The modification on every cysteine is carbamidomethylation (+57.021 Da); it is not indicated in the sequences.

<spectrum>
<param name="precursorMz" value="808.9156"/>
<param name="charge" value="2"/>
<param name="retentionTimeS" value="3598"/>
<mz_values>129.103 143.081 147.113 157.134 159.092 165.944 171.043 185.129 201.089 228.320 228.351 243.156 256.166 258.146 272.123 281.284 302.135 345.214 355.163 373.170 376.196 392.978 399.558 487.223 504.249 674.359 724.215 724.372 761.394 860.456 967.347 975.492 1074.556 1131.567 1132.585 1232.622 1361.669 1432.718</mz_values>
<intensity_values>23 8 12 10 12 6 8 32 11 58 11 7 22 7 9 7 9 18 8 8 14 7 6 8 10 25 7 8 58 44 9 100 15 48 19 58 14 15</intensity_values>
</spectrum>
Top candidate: LAAETGVDVSGIQGSGR
P(correct): 0.99
Also possible: none
Monoisotopic mass: 1615.8166 Da
Bonds covered: 11 of 16
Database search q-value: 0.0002
From protein: Dihydrolipoyllysine-residue succinyltransferase component of 2-oxoglutarate dehydrogenase complex (sucB, A0AAX2J5S3)
Residues: 119-135
Species: Kingella kingae
Measured neutral mass: 1615.817 Da
Annotated peaks:
143.081,internal AA
157.134,a2
185.129,b2
201.089,internal AE
256.166,b3
258.146,internal TGV
272.123,internal AAE
302.135,internal AET
373.170,internal AAET
376.196,y4
487.223,y5-NH3
504.249,y5
674.359,y7
761.394,y8
860.456,y9
975.492,y10
1074.556,y11
1131.567,y12
1232.622,y13
1361.669,y14
1432.718,y15

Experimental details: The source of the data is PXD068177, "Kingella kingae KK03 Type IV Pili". In terms of species, the sample is from Kingella kingae PYKK081. Conditions of this sample: strain: KK03; genotype: wild type; material: purified type IV pili; medium: chocolate agar. Digestion was done with trypsin. The instrument used was Orbitrap Exploris 480.